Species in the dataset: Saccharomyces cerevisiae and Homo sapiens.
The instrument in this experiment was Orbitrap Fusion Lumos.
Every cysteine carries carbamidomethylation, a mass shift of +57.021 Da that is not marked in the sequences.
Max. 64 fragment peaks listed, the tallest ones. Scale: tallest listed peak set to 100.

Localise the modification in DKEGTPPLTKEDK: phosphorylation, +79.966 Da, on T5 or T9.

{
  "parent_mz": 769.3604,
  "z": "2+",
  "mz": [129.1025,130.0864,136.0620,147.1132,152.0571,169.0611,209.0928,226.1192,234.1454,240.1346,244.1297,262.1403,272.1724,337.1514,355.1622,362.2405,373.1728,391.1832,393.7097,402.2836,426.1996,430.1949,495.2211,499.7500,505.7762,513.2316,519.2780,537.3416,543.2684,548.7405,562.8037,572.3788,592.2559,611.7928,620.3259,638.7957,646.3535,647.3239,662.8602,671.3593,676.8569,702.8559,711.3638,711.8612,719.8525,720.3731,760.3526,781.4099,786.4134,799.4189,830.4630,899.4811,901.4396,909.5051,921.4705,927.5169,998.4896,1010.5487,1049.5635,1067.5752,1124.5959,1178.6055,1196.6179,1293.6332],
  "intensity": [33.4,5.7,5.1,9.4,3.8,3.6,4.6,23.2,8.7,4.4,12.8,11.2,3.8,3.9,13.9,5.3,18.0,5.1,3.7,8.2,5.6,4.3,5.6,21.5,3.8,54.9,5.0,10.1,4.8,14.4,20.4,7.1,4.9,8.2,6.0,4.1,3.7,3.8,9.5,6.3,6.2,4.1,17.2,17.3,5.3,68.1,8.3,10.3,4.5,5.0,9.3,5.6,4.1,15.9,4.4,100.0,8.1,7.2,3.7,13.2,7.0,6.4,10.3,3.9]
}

Ion(s) y5 at 620.3259, y7 at 830.4630 and y8 at 927.5169: match for T5, no match for T9. DKEGT(+79.97)PPLTKEDK, modified at T5.

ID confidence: 99%
Explained peaks: {"129.1025": "y1-H2O", "130.0864": "y1-NH3", "147.1132": "y1", "226.1192": "b2-H2O", "244.1297": "b2", "262.1403": "y2", "355.1622": "b3-H2O", "373.1728": "b3", "391.1832": "y3", "430.1949": "b4", "505.7762": "y9-H3PO4++", "513.2316": "b5-H3PO4", "519.2780": "y4", "537.3416": "internal PPLTK", "620.3259": "y5", "638.7957": "b11++", "647.3239": "b12-H3PO4++", "662.8602": "y12-H3PO4++", "720.3731": "prec-H3PO4++", "760.3526": "prec-H2O++", "830.4630": "y7", "909.5051": "y8-H2O", "921.4705": "b9-H3PO4", "927.5169": "y8", "1010.5487": "y9-H3PO4", "1049.5635": "b10-H3PO4", "1067.5752": "y10-H3PO4", "1178.6055": "b11-H3PO4", "1196.6179": "y11-H3PO4", "1293.6332": "b12-H3PO4"}